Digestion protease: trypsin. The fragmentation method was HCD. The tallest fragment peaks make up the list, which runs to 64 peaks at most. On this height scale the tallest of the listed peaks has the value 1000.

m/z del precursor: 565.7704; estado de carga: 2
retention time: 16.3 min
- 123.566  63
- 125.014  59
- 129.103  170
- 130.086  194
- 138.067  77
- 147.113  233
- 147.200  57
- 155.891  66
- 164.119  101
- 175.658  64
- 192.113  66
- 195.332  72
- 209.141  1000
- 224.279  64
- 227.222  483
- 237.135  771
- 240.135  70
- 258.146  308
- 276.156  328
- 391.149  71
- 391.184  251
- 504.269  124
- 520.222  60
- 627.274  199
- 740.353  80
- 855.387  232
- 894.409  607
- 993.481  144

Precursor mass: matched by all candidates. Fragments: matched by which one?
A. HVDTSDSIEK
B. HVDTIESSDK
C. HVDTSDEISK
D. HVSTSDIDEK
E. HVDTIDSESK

D; HVSTSDIDEK.

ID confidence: firm, 99%
Peaks accounted for:
129.103,y1-18
130.086,y1-17
147.113,y1
209.141,a2
237.135,b2
258.146,y2-18
276.156,y2
391.149,int. STSD
391.184,y3
504.269,y4
627.274,b6
740.353,b7
855.387,b8
894.409,y8
993.481,y9